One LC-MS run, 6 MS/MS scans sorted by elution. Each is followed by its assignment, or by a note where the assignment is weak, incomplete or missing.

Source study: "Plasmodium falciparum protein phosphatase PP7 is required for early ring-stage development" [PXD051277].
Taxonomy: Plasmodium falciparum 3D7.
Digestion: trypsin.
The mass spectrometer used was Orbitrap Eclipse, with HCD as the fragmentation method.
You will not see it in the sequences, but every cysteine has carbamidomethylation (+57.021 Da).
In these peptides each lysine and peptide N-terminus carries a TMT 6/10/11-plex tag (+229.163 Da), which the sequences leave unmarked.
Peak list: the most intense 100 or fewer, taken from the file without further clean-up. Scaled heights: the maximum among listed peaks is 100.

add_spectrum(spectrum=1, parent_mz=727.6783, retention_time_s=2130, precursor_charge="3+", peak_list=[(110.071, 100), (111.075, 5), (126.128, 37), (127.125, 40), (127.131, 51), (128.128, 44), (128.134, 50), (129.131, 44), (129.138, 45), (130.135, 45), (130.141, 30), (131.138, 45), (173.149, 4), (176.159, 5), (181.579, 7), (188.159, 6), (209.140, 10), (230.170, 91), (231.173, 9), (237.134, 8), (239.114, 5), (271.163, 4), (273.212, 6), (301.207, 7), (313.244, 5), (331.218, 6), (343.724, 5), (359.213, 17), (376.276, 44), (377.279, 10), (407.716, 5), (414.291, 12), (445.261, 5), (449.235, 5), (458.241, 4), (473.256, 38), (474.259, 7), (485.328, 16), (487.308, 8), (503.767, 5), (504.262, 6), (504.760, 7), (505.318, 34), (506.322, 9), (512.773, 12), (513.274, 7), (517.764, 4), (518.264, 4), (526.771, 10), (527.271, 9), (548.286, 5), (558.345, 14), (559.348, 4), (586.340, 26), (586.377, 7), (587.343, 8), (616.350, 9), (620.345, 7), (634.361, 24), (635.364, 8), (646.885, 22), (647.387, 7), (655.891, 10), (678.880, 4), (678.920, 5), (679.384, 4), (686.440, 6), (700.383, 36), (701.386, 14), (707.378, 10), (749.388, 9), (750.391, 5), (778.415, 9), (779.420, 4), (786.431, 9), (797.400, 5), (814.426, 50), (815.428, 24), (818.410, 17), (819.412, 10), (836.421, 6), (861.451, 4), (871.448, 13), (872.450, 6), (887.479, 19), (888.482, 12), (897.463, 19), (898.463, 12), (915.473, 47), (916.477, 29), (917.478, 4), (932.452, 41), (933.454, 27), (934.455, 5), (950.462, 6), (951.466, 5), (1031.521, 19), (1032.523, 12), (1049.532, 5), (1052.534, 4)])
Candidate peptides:
#1 ENINNTHVNS[+79.9663]DEEK (0.99)
Ions assigned:
- 110.07: imm(H)
- 111.08: imm(H) M+1
- 126.13: reporter ion
- 127.13: reporter ion
- 127.13: reporter ion
- 128.13: reporter ion
- 128.13: reporter ion
- 129.13: reporter ion
- 129.14: reporter ion
- 130.14: reporter ion
- 130.14: reporter ion
- 131.14: reporter ion
- 209.14: int. HV-28
- 230.17: intact tag
- 231.17: intact tag M+1
- 237.13: int. HV
- 239.11: int. TH
- 331.22: a1
- 359.21: b1
- 376.28: y1
- 377.28: y1 M+1
- 445.26: a2
- 473.26: b2
- 474.26: b2 M+1
- 487.31: y2-18
- 505.32: y2
- 506.32: y2 M+1
- 517.76: b7-18^2
- 518.26: b7-18^2 M+1
- 526.77: b7^2
- 527.27: b7^2 M+1
- 558.35: a3
- 559.35: a3 M+1
- 586.34: b3
- 587.34: b3 M+1
- 616.35: y3-18
- 634.36: y3
- 635.36: y3 M+1
- 700.38: b4
- 701.39: b4 M+1
- 749.39: y4
- 750.39: y4 M+1
- 786.43: a5
- 797.40: b5-17
- 814.43: b5
- 815.43: b5 M+1
- 818.41: y5-98
- 819.41: y5-98 M+1
- 887.48: a6
- 888.48: a6 M+1
- 897.46: b6-18
- 898.46: b6-18 M+1
- 915.47: b6
- 916.48: b6 M+1
- 917.48: b6 M+2
- 932.45: y6-98
- 933.45: y6-98 M+1
- 934.46: y6-98 M+2
- 1031.52: y7-98
- 1032.52: y7-98 M+1
- 1052.53: b7

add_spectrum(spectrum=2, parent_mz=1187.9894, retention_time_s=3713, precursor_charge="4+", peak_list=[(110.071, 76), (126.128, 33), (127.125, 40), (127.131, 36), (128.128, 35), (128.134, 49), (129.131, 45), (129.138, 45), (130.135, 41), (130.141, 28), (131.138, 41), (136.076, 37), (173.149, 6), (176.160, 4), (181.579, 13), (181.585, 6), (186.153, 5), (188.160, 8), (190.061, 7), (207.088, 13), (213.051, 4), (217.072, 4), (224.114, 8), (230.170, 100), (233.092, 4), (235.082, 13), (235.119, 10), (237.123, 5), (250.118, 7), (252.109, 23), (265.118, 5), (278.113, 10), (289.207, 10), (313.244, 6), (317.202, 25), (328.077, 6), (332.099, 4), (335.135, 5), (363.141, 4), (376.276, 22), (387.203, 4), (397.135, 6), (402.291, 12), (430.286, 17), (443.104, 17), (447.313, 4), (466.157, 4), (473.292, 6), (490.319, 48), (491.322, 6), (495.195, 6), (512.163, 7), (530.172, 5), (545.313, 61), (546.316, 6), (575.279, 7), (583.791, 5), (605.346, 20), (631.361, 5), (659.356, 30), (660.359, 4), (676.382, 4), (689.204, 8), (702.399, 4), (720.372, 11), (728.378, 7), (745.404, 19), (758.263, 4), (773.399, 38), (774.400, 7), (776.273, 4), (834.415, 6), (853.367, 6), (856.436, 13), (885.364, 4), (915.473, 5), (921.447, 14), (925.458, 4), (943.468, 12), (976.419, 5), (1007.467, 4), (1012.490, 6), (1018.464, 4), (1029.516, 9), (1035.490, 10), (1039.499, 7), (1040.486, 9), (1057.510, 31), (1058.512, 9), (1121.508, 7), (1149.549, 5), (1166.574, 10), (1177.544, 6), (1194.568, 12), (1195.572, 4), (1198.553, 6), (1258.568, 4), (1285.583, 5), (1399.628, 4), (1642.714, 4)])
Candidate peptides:
#1 SIDNNM[+15.9949]SNHPS[+79.9663]DDDYTYNYGNINHNENSYNSNDDNK (0.90)
Ions assigned:
- 110.07: imm(H)
- 126.13: reporter ion
- 127.13: reporter ion
- 127.13: reporter ion
- 128.13: reporter ion
- 128.13: reporter ion
- 129.13: reporter ion
- 129.14: reporter ion
- 130.14: reporter ion
- 130.14: reporter ion
- 131.14: reporter ion
- 136.08: imm(Y)
- 224.11: int. NH-28
- 230.17: intact tag
- 235.12: int. HP
- 237.12: int. YT-28
- 250.12: int. YN-28
- 252.11: int. NH
- 265.12: int. YT
- 278.11: int. YN
- 289.21: a1
- 317.20: b1
- 335.14: int. NYG
- 376.28: y1
- 402.29: a2
- 430.29: b2
- 473.29: y2-17
- 490.32: y2
- 491.32: y2 M+1
- 495.20: int. NHNE
- 545.31: b3
- 546.32: b3 M+1
- 605.35: y3
- 631.36: a4
- 659.36: b4
- 660.36: b4 M+1
- 720.37: y4
- 745.40: a5
- 773.40: b5
- 774.40: b5 M+1
- 834.42: y5
- 856.44: b6-64
- 885.36: b14-98^2
- 921.45: y6
- 943.47: b7-64
- 1007.47: b7
- 1018.46: y7-17
- 1035.49: y7
- 1057.51: b8-64
- 1058.51: b8-64 M+1
- 1121.51: b8
- 1194.57: b9-64
- 1195.57: b9-64 M+1
- 1198.55: y8
- 1258.57: b9
- 1285.58: y9
- 1399.63: y10
- 1642.71: y12

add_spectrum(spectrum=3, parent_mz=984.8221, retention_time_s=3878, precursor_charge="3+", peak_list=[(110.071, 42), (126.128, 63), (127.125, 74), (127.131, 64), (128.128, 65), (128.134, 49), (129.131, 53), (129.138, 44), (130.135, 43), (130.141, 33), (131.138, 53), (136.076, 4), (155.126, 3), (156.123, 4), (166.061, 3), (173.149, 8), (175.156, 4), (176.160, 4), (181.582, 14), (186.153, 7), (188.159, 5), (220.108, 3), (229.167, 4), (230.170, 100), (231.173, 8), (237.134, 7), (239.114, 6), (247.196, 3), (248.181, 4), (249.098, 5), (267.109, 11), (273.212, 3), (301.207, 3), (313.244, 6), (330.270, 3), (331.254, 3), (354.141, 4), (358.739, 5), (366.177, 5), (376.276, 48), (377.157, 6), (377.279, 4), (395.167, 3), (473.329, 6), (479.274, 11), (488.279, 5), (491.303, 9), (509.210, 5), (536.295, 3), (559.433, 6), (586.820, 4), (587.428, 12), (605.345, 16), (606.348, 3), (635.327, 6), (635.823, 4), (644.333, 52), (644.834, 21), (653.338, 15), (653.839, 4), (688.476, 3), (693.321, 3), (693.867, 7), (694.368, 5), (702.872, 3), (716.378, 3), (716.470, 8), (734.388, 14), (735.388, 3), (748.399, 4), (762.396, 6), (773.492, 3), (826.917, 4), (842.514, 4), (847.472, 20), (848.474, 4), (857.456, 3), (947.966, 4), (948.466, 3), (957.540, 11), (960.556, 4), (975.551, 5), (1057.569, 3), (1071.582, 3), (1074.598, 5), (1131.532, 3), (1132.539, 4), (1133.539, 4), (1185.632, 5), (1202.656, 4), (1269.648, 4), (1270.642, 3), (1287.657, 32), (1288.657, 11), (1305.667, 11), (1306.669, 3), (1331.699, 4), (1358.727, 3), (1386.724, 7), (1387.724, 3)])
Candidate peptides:
#1 KEGS[+79.9663]DNTDVHEQNILENDK (0.95)
Ions assigned:
- 110.07: imm(H)
- 126.13: reporter ion
- 127.13: reporter ion
- 127.13: reporter ion
- 128.13: reporter ion
- 128.13: reporter ion
- 129.13: reporter ion
- 129.14: reporter ion
- 130.14: reporter ion
- 130.14: reporter ion
- 131.14: reporter ion
- 230.17: intact tag
- 231.17: intact tag M+1
- 237.13: int. VH
- 239.11: int. HE-28
- 249.10: int. HE-18
- 267.11: int. HE
- 358.74: b2^2
- 366.18: int. VHE
- 376.28: y1
- 377.16: int. HEQ-18
- 377.28: y1 M+1
- 395.17: int. HEQ
- 479.27: b5-98^2
- 491.30: y2
- 509.21: int. HEQN
- 536.30: b6-98^2
- 559.43: a1
- 586.82: b7-98^2
- 587.43: b1
- 605.35: y3
- 606.35: y3 M+1
- 644.33: b8-98^2
- 644.83: b8-98^2 M+1
- 688.48: a2
- 693.32: b8^2
- 693.87: b9-98^2
- 694.37: b9-98^2 M+1
- 716.38: y4-18
- 716.47: b2
- 734.39: y4
- 735.39: y4 M+1
- 762.40: b10-98^2
- 773.49: b3
- 826.92: b11-98^2
- 842.51: b4-98
- 847.47: y5
- 848.47: y5 M+1
- 947.97: b13-98^2
- 948.47: b13-98^2 M+1
- 957.54: b5-98
- 960.56: y6
- 1057.57: y7-17
- 1071.58: b6-98
- 1074.60: y7
- 1185.63: y8-17
- 1202.66: y8
- 1287.66: b8-98
- 1288.66: b8-98 M+1
- 1331.70: y9
- 1386.72: b9-98
- 1387.72: b9-98 M+1

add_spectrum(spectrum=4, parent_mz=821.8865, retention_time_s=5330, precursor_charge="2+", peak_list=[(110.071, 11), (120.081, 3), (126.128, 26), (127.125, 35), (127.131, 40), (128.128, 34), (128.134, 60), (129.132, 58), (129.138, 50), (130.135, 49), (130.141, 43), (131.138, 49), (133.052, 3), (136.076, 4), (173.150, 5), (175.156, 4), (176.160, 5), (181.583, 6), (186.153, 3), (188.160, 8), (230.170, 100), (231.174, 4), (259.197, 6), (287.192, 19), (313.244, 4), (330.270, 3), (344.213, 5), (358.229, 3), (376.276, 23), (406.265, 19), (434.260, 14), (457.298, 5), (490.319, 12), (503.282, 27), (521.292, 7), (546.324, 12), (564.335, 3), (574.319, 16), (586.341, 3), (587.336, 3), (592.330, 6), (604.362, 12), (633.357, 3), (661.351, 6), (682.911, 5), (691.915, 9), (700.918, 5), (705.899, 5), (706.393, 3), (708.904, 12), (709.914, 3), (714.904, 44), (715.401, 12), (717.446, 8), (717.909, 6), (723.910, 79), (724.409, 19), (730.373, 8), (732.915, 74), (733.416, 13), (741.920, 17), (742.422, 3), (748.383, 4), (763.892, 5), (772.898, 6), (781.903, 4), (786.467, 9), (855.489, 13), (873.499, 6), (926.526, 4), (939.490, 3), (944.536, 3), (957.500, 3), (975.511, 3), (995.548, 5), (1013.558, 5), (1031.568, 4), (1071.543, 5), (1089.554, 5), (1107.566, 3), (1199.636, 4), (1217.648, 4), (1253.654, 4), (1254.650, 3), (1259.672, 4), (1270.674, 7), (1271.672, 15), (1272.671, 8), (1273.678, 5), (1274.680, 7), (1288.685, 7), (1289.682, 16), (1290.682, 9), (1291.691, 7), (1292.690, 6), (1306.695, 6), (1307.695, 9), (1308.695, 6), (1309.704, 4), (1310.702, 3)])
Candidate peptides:
#1 GFS[+79.9663]ASS[+79.9663]LNNK (0.75)
#2 GFSAS[+79.9663]S[+79.9663]LNNK (0.15)
#3 GFS[+79.9663]AS[+79.9663]SLNNK (0.10)
Localization is not certain.
Ions assigned for the first candidate:
- 120.08: imm(F)
- 126.13: reporter ion
- 127.13: reporter ion
- 127.13: reporter ion
- 128.13: reporter ion
- 128.13: reporter ion
- 129.13: reporter ion
- 129.14: reporter ion
- 130.14: reporter ion
- 130.14: reporter ion
- 131.14: reporter ion
- 230.17: intact tag
- 231.17: intact tag M+1
- 259.20: a1
- 287.19: b1
- 376.28: y1
- 406.27: a2
- 434.26: b2
- 490.32: y2
- 503.28: b3-98
- 574.32: b4-98
- 587.34: y3-17
- 604.36: y3
- 661.35: b5-98
- 717.45: y4
- 772.90: precursor-98^2
- 786.47: y5-98
- 873.50: y6-98
- 944.54: y7-98

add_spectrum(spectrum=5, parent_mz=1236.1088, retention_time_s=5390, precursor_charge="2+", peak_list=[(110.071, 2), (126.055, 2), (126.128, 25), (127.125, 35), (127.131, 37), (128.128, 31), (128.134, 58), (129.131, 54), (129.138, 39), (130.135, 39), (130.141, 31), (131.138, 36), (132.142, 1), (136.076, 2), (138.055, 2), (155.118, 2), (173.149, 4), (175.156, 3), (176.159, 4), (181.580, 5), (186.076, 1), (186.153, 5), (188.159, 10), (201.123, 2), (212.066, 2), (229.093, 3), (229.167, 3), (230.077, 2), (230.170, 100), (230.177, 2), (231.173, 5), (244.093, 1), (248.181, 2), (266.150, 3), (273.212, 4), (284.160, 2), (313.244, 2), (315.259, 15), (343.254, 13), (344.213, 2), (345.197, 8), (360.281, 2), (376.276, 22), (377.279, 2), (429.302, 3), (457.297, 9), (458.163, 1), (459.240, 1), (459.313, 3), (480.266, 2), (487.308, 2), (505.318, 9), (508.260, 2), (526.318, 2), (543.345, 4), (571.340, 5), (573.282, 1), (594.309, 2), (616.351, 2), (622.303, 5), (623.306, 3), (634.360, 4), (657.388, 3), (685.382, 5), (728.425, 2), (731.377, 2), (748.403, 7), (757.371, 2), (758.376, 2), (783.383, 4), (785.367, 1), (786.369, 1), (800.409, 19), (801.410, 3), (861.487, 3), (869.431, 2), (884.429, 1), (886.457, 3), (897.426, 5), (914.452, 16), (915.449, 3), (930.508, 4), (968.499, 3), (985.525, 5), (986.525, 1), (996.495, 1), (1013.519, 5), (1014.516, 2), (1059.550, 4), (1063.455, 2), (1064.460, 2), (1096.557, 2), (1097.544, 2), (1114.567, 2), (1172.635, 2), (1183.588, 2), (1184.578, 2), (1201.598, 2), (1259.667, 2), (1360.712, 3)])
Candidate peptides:
#1 INNNDNVTSLES[+79.9663]INEEK (0.90)
#2 INNNDNVTS[+79.9663]LESINEEK (0.10)
Localization is not certain.
Ions assigned for the first candidate:
- 126.13: reporter ion
- 127.13: reporter ion
- 127.13: reporter ion
- 128.13: reporter ion
- 128.13: reporter ion
- 129.13: reporter ion
- 129.14: reporter ion
- 130.14: reporter ion
- 130.14: reporter ion
- 131.14: reporter ion
- 132.14: reporter ion M+1
- 201.12: int. VT
- 229.09: int. NN
- 230.08: int. ND
- 230.17: intact tag
- 231.17: intact tag M+1
- 244.09: int. NE
- 315.26: a1
- 343.25: b1
- 376.28: y1
- 377.28: y1 M+1
- 429.30: a2
- 457.30: b2
- 458.16: int. NNND
- 487.31: y2-18
- 505.32: y2
- 543.35: a3
- 571.34: b3
- 616.35: y3-18
- 634.36: y3
- 657.39: a4
- 685.38: b4
- 731.38: y4-17
- 748.40: y4
- 783.38: b5-17
- 800.41: b5
- 801.41: b5 M+1
- 861.49: y5
- 886.46: a6
- 897.43: b6-17
- 914.45: b6
- 915.45: b6 M+1
- 930.51: y6-98
- 985.53: a7
- 986.53: a7 M+1
- 996.50: b7-17
- 1013.52: b7
- 1014.52: b7 M+1
- 1059.55: y7-98
- 1096.56: b8-18
- 1097.54: b8-17
- 1114.57: b8
- 1172.64: y8-98
- 1183.59: b9-18
- 1201.60: b9
- 1259.67: y9-98
- 1360.71: y10-98

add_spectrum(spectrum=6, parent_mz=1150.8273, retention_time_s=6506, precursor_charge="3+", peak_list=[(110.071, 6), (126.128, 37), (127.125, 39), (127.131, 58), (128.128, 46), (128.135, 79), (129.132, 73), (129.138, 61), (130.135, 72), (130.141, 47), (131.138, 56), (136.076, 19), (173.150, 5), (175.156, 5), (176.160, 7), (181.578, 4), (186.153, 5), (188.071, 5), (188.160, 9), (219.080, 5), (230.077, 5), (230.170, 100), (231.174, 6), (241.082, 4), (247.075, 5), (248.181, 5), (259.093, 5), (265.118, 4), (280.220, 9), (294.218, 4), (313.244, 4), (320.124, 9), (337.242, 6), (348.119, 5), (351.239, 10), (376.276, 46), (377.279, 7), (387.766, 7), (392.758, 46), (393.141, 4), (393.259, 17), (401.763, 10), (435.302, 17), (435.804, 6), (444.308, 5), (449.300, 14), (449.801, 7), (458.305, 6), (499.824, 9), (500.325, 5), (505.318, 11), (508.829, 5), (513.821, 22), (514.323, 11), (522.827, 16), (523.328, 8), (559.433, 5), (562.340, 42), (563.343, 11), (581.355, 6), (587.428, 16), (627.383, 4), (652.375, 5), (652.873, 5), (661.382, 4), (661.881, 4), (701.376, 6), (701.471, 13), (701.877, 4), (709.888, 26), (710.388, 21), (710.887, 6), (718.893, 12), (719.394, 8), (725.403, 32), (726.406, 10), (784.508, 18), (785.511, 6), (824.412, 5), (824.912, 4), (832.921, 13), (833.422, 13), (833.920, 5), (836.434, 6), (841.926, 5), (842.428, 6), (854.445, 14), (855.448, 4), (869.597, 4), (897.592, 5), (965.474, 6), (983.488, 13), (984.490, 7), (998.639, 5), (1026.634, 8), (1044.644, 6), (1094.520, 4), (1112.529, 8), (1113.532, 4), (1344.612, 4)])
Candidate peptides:
#1 KNT[+79.9663]LEYNDMDMDS[+79.9663]YEEEYGEK (0.98)
Ions assigned:
- 126.13: reporter ion
- 127.13: reporter ion
- 127.13: reporter ion
- 128.13: reporter ion
- 128.14: reporter ion
- 129.13: reporter ion
- 129.14: reporter ion
- 130.14: reporter ion
- 130.14: reporter ion
- 131.14: reporter ion
- 136.08: imm(Y)
- 219.08: int. DM-28
- 230.08: int. ND
- 230.17: intact tag
- 231.17: intact tag M+1
- 241.08: int. EE-18
- 247.08: int. DM
- 259.09: int. EE
- 294.22: b1^2
- 351.24: b2^2
- 376.28: y1
- 377.28: y1 M+1
- 392.76: b3-98^2
- 393.14: int. YND
- 393.26: b3-98^2 M+1
- 449.30: b4-98^2
- 449.80: b4-98^2 M+1
- 505.32: y2
- 513.82: b5-98^2
- 514.32: b5-98^2 M+1
- 559.43: a1
- 562.34: y3
- 563.34: y3 M+1
- 587.43: b1
- 652.38: b7-98^2
- 652.87: b7-98^2 M+1
- 701.47: b2
- 709.89: b8-98^2
- 710.39: b8-98^2 M+1
- 710.89: b8-98^2 M+2
- 725.40: y4
- 726.41: y4 M+1
- 784.51: b3-98
- 785.51: b3-98 M+1
- 832.92: b10-98^2
- 833.42: b10-98^2 M+1
- 833.92: b10-98^2 M+2
- 836.43: y5-18
- 854.45: y5
- 855.45: y5 M+1
- 897.59: b4-98
- 965.47: y6-18
- 983.49: y6
- 984.49: y6 M+1
- 1026.63: b5-98
- 1094.52: y7-18
- 1112.53: y7
- 1113.53: y7 M+1
- 1344.61: y9-98